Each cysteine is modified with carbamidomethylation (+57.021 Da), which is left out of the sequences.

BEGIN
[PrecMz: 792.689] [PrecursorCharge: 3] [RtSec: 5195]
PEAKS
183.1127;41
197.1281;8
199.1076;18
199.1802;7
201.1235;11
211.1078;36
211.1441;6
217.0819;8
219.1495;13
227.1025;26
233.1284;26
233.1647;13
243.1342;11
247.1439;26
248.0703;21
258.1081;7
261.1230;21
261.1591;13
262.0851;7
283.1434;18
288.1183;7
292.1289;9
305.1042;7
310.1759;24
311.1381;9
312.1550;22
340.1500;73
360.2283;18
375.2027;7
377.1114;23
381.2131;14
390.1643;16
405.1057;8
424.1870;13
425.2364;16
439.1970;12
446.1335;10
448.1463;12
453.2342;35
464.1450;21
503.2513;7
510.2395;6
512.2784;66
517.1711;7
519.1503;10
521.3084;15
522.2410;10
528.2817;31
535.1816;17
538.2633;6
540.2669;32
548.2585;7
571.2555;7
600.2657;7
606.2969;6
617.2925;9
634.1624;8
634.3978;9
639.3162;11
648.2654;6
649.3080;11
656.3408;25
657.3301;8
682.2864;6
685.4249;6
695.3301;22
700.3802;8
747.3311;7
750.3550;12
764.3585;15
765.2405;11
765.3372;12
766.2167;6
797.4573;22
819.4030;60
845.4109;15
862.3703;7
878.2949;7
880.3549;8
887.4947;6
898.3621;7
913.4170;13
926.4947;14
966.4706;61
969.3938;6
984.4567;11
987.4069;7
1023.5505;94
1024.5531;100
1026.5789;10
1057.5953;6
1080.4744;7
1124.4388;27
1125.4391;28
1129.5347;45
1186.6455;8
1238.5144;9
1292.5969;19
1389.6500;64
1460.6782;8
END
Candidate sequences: {"[Gln->pyro-Glu]-QVELSCTDAPYYFYQFAYK": "99%"}
Intensity explained: 42%; Backbone bonds with an ion: 14 of 18; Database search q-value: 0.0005; Observed mass: 2375.045 Da; Residues the ladder does not order: Q1-V2, C6-D8, Y18-K19
Fragment assignments:
a2 183.11
b2 211.11
internal TDA 288.12
y2 310.18
a3 312.16
b3 340.15
internal CTD 377.11
y3 381.21
internal PYY 424.19
a4 425.24
internal FYQ 439.20
internal CTDA 448.15
b4 453.23
internal SCTD 464.15
y4 528.28
b5 540.27
internal PYYF 571.26
y5-NH3 639.32
y5 656.34
b6-H2O 682.29
y10++ 695.33
y6 819.40
b8-H2O 898.36
y7 966.47
b9-H2O 969.39
b9 987.41
y8 1129.53
y9 1292.60
y10 1389.65
y11 1460.68
Another precursor seems to contribute: VFIMDNCEDLIPEYLNFIK (3+, m/z 791.72): b2 247.14, b3 360.23, y4 521.31, b5 606.30, y6 797.46, y7 926.49, y8 1023.55, b9 1124.44

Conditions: Sampled organism(s): Psylliodes chrysocephalus. Conditions of this sample: material: whole body, adult females (pool of 4). Protease for the digest: trypsin. Spectra from Q Exactive, fragmentation method HCD.